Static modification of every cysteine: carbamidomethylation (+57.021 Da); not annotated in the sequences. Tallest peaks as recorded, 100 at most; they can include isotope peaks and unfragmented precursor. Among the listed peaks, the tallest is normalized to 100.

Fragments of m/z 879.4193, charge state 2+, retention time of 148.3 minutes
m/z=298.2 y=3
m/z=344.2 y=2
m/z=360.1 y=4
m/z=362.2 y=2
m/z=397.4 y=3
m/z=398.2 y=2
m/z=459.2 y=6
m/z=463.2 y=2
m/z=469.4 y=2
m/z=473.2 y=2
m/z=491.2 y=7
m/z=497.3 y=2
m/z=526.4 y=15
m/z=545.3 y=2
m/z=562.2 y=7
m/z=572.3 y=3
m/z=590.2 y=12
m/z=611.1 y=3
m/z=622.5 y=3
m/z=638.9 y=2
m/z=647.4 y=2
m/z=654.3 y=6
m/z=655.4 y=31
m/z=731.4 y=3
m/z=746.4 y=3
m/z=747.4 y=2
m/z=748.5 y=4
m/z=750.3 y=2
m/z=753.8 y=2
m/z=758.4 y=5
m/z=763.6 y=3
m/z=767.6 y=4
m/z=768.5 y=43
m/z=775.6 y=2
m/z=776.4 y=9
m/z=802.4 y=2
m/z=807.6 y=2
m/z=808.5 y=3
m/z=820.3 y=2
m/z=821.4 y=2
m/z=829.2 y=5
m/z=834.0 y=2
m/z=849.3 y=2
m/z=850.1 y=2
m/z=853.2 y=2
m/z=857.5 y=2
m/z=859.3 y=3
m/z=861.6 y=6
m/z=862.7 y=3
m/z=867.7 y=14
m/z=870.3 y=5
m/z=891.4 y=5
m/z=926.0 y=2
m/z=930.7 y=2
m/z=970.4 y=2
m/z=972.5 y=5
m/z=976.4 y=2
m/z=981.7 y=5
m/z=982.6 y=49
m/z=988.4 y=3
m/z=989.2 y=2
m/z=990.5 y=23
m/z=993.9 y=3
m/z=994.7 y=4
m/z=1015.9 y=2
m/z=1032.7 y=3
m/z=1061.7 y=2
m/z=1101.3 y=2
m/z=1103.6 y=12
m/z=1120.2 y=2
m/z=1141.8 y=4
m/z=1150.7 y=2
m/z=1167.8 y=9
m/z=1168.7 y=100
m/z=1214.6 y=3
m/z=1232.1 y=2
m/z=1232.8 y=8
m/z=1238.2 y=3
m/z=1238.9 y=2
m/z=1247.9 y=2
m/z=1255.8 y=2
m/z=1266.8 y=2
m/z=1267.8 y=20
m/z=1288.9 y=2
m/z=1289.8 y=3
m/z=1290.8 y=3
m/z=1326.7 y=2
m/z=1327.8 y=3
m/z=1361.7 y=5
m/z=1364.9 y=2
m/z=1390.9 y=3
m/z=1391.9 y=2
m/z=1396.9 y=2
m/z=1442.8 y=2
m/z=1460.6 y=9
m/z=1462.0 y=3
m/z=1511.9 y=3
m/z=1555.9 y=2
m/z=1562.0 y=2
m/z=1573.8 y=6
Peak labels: y2 at 298.2, b3-H2O at 344.2, b3 at 362.2, y3 at 397.4, a4 at 463.2, b4-H2O at 473.2, b4 at 491.2, y4 at 526.4, a5 at 562.2, b5-H2O at 572.3, b5 at 590.2, y5 at 655.4, b6-H2O at 758.4, y6 at 768.5, b6 at 776.4, y7 at 867.7, b7 at 891.4, b8-H2O at 972.5, y8 at 982.6, b8 at 990.5, b9 at 1103.6, y9-H2O at 1150.7, y9 at 1168.7, b10-H2O at 1214.6, b10 at 1232.8, y10 at 1267.8, b11 at 1361.7, b12-H2O at 1442.8, b12 at 1460.6, y12 at 1511.9, b13 at 1573.8
Putative IDs:
1) MDDEVWDVLEEVIR[+10.0083]: 0.99
Elemental formula: C70[13C]6H118N14[15N]4O27S
Calculated monoisotopic mass: 1756.8217 Da
Precursor mass error: +1.3 ppm
Matched intensity: 69%
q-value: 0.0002
Neutral mass: 1756.824 Da
Residues whose order the peaks leave open: M1-D2

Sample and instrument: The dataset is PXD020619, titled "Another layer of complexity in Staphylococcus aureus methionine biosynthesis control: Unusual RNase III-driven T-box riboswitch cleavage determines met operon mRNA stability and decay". Organism(s): Staphylococcus aureus subsp. aureus str. Newman. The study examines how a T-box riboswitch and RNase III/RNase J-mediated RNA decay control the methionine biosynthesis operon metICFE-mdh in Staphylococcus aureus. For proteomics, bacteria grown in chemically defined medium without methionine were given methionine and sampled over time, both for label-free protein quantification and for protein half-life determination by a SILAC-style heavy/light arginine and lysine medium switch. The proteins had been digested by trypsin. Spectra were acquired by CID fragmentation. Fragment tolerance: 0.5 m/z.